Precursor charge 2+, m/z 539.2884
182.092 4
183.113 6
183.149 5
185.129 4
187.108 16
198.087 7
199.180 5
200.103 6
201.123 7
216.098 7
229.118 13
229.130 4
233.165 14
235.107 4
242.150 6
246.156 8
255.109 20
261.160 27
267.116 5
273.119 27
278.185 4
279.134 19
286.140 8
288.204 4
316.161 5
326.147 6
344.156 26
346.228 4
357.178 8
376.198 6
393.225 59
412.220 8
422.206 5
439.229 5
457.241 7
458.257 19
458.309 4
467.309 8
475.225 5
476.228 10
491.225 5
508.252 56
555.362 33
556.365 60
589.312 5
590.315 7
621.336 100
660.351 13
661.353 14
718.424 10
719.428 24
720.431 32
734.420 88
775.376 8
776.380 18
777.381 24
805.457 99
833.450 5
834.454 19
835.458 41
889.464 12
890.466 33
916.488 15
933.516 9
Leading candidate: GSQALIDFAR
Est. probability: 0.99
Monoisotopic mass: 1076.5615 Da
Precursor mass error: +0.7 ppm
Bonds covered: 7 of 9
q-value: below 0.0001
Source protein: Gamma-glutamyl phosphate reductase (proA, Q8KCE9)
Organism: Chlorobaculum tepidum
Peak annotations: 246.156 is y(2), 393.225 is y(3), 508.252 is y(4), 621.336 is y(5), 734.420 is y(6), 805.457 is y(7), 933.516 is y(8), 273.119 is b(3), 344.156 is b(4), 457.241 is b(5), 229.130 is y(2)-NH3, 376.198 is y(3)-NH3, 491.225 is y(4)-NH3, 916.488 is y(8)-NH3, 458.257 is y(8)-H2O++, 255.109 is b(3)-H2O, 326.147 is b(4)-H2O, 439.229 is b(5)-H2O, 316.161 is a(4), 185.129 is internal AL, 198.087 is internal SQ-H2O, 200.103 is internal QA, 201.123 is internal ID-CO, 216.098 is internal SQ, 229.118 is internal ID
Probably mixed in: AGLDYPIAVR [z=2] - 242.150 is b(3), 357.178 is b(4), 458.309 is y(4), 555.362 is y(5), 718.424 is y(6), 833.450 is y(7)

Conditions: Material from Chlorobaculum tepidum TLS was analysed. Recorded for this sample: material: whole cell lysate; time: 40 hours post incubation. Enzyme: trypsin. MS2 fragmentation method: HCD.